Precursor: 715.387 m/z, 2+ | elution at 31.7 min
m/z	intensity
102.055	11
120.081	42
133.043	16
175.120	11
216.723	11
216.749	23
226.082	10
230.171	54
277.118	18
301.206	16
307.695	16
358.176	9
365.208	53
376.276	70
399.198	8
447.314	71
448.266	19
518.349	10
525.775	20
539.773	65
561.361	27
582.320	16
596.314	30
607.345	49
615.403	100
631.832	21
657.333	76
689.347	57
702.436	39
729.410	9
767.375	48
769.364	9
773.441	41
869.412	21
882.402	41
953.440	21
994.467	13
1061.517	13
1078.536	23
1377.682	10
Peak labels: 657.333: y7, 230.171: whole tag, 120.081: immonium F, 773.441: b5, 561.361: b3, 869.412: y9, 301.206: b1, 175.120: y1, 399.198: y4-NH3
Proposed sequence: [+229.1629]-AFIPN[+0.9840]GPSPGSR
Confidence in the match: 55%
Precursor neutral mass: 1428.759 Da

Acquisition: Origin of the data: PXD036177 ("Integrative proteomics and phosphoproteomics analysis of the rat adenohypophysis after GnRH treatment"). Source organism: Rattus norvegicus. Recorded for this sample: material: adenohypophysis; multiplexed conditions: negative control and GnRH (gonadorelin) treated. enzyme=trypsin. Fragment spectra were generated by HCD and measured on Q Exactive HF.